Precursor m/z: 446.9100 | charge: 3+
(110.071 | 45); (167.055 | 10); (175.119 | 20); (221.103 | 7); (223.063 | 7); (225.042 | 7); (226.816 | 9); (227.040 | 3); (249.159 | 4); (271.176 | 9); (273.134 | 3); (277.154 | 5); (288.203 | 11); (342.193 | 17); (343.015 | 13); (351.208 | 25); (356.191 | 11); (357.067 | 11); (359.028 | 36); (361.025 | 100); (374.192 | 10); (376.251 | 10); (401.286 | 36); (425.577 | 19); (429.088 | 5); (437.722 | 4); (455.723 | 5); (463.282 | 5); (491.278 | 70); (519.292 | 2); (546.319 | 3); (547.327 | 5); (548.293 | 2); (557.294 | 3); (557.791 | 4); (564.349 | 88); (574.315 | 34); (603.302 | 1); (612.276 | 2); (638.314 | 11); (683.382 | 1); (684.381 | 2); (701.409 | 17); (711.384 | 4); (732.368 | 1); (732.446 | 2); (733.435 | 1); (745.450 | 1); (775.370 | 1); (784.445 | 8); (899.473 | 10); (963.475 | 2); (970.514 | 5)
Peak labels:
imm. H 110.071
y1 175.119
internal YI-CO 249.159
y2-NH3 271.176
internal YI 277.154
y2 288.203
y5²⁺ 351.208
b1 376.251
y3 401.286
parent-CH4SO³⁺ 425.577
a2 463.282
b2 491.278
y4-NH3 547.327
y4 564.349
b3-CH4SO 574.315
b3 638.314
y5-NH3 684.381
y5 701.409
b4 775.370
y6-CH4SO 784.445
y7-CH4SO 899.473
y7 963.475
Putative peptide: (+304.21)-ADM(+15.99)HYIIR
Estimated probability: 99%
PTMs: a TMTpro tag on the N-terminus and oxidation on M3
Molecular formula: C53[13C]7H96N14[15N]2O16S
Error: -0.4 ppm
Backbone bonds with an ion: 7 of 7
Precursor neutral mass: 1337.708 Da

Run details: Proteins were digested with trypsin. Recorded on Orbitrap Fusion Lumos.